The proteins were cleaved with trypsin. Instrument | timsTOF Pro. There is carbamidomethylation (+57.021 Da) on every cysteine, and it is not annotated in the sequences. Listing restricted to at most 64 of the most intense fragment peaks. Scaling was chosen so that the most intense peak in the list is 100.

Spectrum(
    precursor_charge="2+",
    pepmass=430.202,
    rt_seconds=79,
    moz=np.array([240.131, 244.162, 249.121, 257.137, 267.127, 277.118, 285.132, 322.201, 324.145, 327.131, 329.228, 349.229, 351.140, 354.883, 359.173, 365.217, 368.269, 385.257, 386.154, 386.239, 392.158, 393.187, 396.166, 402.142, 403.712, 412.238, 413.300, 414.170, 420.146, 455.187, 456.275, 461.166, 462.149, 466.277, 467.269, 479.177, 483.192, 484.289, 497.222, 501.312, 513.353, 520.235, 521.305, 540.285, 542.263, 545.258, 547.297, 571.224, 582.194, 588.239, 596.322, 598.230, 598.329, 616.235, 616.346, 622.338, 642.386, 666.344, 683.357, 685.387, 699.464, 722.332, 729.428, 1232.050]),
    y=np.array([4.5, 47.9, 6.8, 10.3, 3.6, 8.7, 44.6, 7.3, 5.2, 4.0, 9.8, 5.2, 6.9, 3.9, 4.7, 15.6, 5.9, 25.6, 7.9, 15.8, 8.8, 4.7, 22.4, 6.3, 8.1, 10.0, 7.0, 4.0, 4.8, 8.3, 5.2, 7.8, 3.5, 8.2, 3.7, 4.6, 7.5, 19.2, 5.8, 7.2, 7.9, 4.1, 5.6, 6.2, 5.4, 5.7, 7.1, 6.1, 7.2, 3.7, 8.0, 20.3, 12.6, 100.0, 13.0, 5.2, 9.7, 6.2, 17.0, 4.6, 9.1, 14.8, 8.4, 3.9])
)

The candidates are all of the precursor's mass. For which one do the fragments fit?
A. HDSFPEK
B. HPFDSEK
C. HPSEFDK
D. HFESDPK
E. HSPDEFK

Answer: D

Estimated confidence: 95%
Labelled peaks: 244.162 (y2); 257.137 (a2); 267.127 (b2-H2O); 285.132 (b2); 396.166 (b3-H2O); 414.170 (b3); 483.192 (b4-H2O); 588.239 (a5); 598.230 (b5-H2O); 616.235 (b5); 722.332 (y6)